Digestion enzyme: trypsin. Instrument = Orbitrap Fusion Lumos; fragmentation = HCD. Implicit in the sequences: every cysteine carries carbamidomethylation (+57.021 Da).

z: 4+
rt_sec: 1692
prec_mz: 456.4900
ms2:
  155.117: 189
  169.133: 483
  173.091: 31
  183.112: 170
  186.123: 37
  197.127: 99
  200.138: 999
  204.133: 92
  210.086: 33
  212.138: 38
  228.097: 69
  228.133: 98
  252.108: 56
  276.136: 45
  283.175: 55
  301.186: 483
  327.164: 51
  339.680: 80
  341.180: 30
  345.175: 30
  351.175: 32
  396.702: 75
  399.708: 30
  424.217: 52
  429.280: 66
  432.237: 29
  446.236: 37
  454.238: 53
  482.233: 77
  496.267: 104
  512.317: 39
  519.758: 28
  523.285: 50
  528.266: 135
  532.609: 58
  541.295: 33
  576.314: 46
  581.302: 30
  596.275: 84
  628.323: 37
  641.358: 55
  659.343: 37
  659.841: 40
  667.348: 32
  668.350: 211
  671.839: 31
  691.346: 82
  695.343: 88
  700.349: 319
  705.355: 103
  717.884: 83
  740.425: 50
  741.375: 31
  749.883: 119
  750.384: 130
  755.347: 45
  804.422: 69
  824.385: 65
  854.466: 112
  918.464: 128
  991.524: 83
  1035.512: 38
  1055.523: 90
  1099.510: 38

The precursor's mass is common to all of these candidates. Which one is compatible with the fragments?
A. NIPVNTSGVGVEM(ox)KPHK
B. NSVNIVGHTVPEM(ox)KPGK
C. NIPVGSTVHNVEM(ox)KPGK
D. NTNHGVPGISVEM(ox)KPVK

NIPVGSTVHNVEM(ox)KPGK, option C. Matched fragment ions of the b and y series: 4 for A, 6 for B, 15 for C and 1 for D.

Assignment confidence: almost certain, 99%
Peak identities:
169.13,internal PV-CO
186.12,y2-H2O
197.13,internal PV
200.14,a2
204.13,y2
228.13,b2
252.11,internal HN
276.14,internal M(ox)K
283.18,y3-H2O
301.19,y3
341.18,internal PVGS
345.18,internal VGST
351.18,internal VHN
399.71,y15 4+
429.28,y4
496.27,y9-CH4SO 2+
512.32,y5-CH4SO
519.76,y9-NH3 2+
528.27,y9 2+
532.61,y15 3+
541.30,internal PVGSTV
576.31,y5
628.32,y11 2+
641.36,y6-CH4SO
668.35,y13-CH4SO 2+
671.84,y12 2+
691.35,y13-H2O 2+
700.35,y13 2+
705.36,y6
717.88,y14-CH4SO 2+
740.43,y7-CH4SO
741.38,y14-NH3 2+
749.88,y14 2+
750.38,y14 2+ 13C
804.42,y7
854.47,y8-CH4SO
918.46,y8
991.52,y9-CH4SO
1055.52,y9